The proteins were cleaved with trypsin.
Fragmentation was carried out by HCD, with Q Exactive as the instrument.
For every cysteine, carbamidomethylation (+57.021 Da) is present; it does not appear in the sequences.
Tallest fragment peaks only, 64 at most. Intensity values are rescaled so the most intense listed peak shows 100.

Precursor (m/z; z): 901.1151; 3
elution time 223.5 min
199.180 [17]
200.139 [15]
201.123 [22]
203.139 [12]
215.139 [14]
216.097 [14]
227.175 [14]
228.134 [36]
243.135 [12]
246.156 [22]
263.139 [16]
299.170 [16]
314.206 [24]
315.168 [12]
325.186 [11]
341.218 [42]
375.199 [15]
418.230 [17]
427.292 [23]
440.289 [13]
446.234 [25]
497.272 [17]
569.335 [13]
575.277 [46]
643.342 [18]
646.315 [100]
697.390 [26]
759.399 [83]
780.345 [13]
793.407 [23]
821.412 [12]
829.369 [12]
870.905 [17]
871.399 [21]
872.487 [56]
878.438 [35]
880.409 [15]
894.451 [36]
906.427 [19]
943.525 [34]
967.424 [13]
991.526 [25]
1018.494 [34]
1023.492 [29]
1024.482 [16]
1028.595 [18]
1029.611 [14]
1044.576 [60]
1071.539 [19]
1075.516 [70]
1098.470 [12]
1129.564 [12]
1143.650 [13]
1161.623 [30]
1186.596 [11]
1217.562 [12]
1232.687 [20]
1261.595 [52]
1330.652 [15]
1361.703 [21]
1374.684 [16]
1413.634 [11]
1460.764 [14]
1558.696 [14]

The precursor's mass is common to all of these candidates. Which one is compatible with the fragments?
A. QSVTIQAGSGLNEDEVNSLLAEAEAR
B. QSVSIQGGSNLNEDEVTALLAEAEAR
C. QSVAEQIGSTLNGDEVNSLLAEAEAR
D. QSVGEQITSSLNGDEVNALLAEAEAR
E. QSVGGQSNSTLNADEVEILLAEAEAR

B (QSVSIQGGSNLNEDEVTALLAEAEAR). b and y ions matched: 9 for A, 15 for B, 9 for C, 11 for D and 9 for E.

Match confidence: secure, 98%
Annotated peaks:
216.097 → b2+
246.156 → y2+
299.170 → int(IQG)
315.168 → b3+
375.199 → y3+
446.234 → y4+
497.272 → b5-H2O+
575.277 → y5+
643.342 → b6+
646.315 → y6+
759.399 → y7+
872.487 → y8+
943.525 → y9+
1044.576 → y10+
1071.539 → b11+
1143.650 → y11+
1558.696 → b15+